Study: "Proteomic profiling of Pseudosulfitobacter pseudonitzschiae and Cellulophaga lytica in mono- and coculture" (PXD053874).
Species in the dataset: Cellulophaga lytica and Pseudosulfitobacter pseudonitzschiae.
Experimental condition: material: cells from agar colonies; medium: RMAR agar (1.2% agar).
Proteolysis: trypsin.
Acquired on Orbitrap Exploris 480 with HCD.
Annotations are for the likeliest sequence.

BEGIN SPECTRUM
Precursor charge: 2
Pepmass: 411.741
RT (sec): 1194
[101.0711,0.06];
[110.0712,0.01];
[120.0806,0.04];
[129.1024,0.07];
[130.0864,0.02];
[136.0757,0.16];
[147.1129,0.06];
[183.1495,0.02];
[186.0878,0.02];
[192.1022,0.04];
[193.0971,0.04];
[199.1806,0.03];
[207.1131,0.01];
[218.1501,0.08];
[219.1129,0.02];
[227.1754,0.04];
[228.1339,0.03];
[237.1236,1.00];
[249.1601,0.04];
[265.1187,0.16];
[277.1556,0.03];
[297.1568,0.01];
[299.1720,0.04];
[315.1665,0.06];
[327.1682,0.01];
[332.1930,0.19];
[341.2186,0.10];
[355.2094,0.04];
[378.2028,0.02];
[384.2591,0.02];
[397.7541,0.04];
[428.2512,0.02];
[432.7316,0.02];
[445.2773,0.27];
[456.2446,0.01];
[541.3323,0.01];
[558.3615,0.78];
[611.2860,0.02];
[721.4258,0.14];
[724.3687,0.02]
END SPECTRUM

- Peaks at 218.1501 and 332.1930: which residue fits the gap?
  The spacing comes out at 114.0429. That corresponds to asparagine (N), residue mass 114.0429.

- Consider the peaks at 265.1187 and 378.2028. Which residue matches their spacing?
  Gap of 113.0841 observed, consistent with residue mass 113.0841 for leucine or isoleucine (L/I).

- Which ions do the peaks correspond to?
  129.1024 -> y1-18; 130.0864 -> y1-17; 136.0757 -> Y immonium; 147.1129 -> y1; 186.0878 -> internal NA; 199.1806 -> internal LL-28; 218.1501 -> y2; 227.1754 -> internal LL; 228.1339 -> internal LN; 237.1236 -> a2; 249.1601 -> internal YL-28; 265.1187 -> b2; 277.1556 -> internal YL; 299.1720 -> internal LNA; 315.1665 -> y3-17; 332.1930 -> y3; 341.2186 -> internal LLN; 378.2028 -> b3; 428.2512 -> y4-17; 445.2773 -> y4; 541.3323 -> y5-17; 558.3615 -> y5; 721.4258 -> y6

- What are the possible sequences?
  TYLLNAK
Posterior probability: 99%
Other possibilities: none in contention

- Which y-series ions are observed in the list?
  y1, y2, y3, y4, y5 and y6.